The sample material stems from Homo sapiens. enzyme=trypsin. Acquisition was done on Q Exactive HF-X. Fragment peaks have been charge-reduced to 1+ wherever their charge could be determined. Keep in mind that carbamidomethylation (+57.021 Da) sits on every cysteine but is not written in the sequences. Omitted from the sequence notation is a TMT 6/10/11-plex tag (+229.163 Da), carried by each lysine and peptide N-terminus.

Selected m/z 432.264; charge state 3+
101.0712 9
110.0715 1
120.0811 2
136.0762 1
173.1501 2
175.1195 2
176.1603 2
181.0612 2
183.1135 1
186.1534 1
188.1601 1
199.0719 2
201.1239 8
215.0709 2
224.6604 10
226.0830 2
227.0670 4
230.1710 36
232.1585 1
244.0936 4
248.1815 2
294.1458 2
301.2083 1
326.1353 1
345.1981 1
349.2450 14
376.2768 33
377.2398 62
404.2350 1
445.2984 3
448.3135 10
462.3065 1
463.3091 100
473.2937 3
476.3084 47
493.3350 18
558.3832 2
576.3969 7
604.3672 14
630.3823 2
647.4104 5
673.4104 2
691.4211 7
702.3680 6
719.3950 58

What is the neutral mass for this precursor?
1293.770 Da [(m/z − 1.00728) × 3].

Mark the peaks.
mz,ion
376.28,y1
463.31,y2
232.16,y2++
576.40,y3
691.42,y4
377.24,b1
476.31,b2
604.37,b3
719.40,b4
445.30,y2-H2O
558.38,y3-H2O
673.41,y4-H2O
702.37,b4-NH3
349.25,a1
448.31,a2
183.11,internal LS-H2O
201.12,internal LS
244.09,internal QD
101.07,Imm-Q
120.08,Imm-F
230.17,intact tag

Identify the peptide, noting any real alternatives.
FVQDLSK
Certainty: 99%
Alternative assignments: none

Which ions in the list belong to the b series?
b1, b2, b3 and b4.

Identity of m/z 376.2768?
m/z 376.2768 corresponds to y1, i.e. the last residue (K), charge 1+.

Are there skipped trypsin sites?
No site was missed.

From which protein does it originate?
UTP--glucose-1-phosphate uridylyltransferase (UGP2, Q16851), residues 4 to 10.